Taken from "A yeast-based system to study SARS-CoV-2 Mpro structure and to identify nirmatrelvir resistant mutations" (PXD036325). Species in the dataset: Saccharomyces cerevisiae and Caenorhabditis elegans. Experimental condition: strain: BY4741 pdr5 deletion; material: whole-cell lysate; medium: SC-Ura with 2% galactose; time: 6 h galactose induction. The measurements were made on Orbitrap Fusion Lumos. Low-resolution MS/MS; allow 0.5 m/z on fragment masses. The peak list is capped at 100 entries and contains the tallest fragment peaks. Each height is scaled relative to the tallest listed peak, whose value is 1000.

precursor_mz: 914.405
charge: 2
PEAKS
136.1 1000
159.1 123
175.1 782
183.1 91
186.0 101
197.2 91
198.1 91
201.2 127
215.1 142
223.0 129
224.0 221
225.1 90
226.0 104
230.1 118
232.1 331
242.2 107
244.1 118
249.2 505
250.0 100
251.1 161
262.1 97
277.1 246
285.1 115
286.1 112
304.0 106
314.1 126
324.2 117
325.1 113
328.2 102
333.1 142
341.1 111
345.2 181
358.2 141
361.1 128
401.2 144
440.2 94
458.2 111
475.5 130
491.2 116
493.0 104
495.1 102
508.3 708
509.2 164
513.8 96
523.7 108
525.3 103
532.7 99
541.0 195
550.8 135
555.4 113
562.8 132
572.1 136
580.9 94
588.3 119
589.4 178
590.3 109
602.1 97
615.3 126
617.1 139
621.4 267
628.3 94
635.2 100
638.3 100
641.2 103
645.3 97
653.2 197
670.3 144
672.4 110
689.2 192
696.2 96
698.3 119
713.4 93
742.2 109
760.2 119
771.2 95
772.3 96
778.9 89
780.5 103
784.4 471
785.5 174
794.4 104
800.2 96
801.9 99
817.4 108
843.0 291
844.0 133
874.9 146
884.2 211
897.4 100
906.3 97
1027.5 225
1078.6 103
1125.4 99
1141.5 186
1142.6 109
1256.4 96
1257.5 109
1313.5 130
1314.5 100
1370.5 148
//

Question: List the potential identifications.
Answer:
  IYT[Phospho]GGDNNEYIYIGR (confidence 0.98)

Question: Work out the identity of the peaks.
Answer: 136.1 (immonium Y) | 175.1 (y1) | 508.3 (y4) | 249.2 (a2) | 784.4 (y6) | 232.1 (y2) | 621.4 (y5) | 277.1 (b2) | 1027.5 (y8) | 1141.5 (y9) | 345.2 (y3) | 785.5 (y6 M+1) | 509.2 (y4 M+1) | 1370.5 (y12) | 572.1 (b5) | 1313.5 (y11) | 458.2 (b3) | 1142.6 (y9 M+1) | 817.4 (b8-H3PO4) | 328.2 (y3-NH3) | 1314.5 (y11 M+1) | 440.2 (b3-H2O)